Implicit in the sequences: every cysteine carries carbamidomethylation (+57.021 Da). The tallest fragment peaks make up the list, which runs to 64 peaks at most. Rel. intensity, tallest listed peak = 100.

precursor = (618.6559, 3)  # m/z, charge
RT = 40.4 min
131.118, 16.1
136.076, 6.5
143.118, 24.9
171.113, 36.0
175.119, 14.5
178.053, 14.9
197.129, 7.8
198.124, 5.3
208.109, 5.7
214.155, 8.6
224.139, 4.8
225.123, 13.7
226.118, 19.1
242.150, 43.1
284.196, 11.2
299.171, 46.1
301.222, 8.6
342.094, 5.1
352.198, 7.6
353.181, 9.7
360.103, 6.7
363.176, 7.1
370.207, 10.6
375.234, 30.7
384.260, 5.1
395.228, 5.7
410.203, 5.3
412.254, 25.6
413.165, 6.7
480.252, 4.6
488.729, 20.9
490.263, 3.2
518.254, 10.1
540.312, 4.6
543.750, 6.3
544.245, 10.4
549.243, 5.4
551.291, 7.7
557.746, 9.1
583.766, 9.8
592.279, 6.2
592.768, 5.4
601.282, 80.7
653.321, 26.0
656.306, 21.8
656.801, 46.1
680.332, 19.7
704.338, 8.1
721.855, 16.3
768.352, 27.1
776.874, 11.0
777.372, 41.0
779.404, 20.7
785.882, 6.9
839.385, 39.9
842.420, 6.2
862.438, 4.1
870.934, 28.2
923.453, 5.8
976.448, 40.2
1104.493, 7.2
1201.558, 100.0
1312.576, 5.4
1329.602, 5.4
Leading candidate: IGLQLQPQHADYDSIR
Confidence: 99%
Formula: C81H128N24O26; Calculated monoisotopic mass: 1852.9432 Da; Error: +1.5 ppm; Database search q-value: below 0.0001; Observed mass: 1852.946 Da; Residues whose order the peaks leave open: S14-I15
Assigned peaks: 175.119 y1, 375.234 y3, 490.263 y4, 653.321 y5, 768.352 y6, 839.385 y7, 976.448 y8, 488.729 y8^2, 1104.493 y9, 1201.558 y10, 601.282 y10^2, 1329.602 y11, 721.855 y12^2, 785.882 y13^2, 842.420 y14^2, 870.934 y15^2, 171.113 b2, 284.196 b3, 412.254 b4, 543.750 y9-H2O^2, 544.245 y9-NH3^2, 592.279 y10-H2O^2, 592.768 y10-NH3^2, 1312.576 y11-NH3, 656.306 y11-H2O^2, 656.801 y11-NH3^2, 776.874 y13-H2O^2, 777.372 y13-NH3^2, 395.228 b4-NH3, 143.118 a2, 384.260 a4, 198.124 internal-QP-CO, 214.155 internal-LQ-CO, 226.118 internal-QP, 242.150 internal-LQ, 299.171 internal-GLQ, 363.176 internal-PQH, 370.207 internal-QLQ, 549.243 internal-PQHAD, 136.076 imm. Y

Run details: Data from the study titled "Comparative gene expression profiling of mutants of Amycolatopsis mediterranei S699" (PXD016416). organism=Amycolatopsis mediterranei S699. The sample: material: cells. Enzyme: trypsin. MS instrument: Q Exactive.